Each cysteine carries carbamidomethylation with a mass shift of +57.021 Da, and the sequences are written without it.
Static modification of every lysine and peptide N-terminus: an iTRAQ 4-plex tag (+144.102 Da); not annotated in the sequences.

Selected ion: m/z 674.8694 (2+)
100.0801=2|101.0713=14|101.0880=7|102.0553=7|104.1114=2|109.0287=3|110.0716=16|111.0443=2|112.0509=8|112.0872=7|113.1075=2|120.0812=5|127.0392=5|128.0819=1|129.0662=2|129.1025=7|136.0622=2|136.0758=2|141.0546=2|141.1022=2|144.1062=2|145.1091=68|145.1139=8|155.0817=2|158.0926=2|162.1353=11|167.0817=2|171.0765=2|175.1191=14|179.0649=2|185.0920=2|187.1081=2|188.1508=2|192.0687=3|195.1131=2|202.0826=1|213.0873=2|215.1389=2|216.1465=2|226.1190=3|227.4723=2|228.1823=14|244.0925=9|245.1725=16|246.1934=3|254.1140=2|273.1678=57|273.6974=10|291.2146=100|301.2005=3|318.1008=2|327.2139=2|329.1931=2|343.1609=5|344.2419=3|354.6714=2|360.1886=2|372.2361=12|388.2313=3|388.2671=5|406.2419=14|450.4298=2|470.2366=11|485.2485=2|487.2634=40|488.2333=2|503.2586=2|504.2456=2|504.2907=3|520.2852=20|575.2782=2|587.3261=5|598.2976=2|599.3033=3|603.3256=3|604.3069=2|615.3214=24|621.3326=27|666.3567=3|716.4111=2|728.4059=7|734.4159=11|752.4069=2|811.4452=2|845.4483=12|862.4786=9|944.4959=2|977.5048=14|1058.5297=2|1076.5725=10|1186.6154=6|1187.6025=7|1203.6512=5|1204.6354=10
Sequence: QVDQLTNDK
How sure: 99%
Molecular formula: C51[13C]6H97N15[15N]2O20; Calculated mass: 1347.7238 Da; Cleavages seen: 8 of 8; Measured neutral mass: 1347.724 Da; Residues the ladder does not order: none
Matched peaks:
- immonium Q, 101.0713
- cleaved tag, 145.1091
- LT internal, 215.1389
- DQ internal, 244.0925
- a1, 245.1725
- b1, 273.1678
- y1, 291.2146
- VDQ internal, 343.1609
- a2, 344.2419
- b2, 372.2361
- y2-H2O, 388.2313
- y2, 406.2419
- b3-NH3, 470.2366
- b3, 487.2634
- y3-NH3, 503.2586
- y3, 520.2852
- a4, 587.3261
- b4-NH3, 598.2976
- y4-H2O, 603.3256
- y4-NH3, 604.3069
- b4, 615.3214
- y4, 621.3326
- parent-NH3++, 666.3567
- y5-H2O, 716.4111
- b5, 728.4059
- y5, 734.4159
- b6-H2O, 811.4452
- y6-NH3, 845.4483
- y6, 862.4786
- y7, 977.5048
- b8, 1058.5297
- y8, 1076.5725

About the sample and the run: The sample analysed here came from Mus musculus. Digestion enzyme: trypsin. Spectrometer: Q Exactive.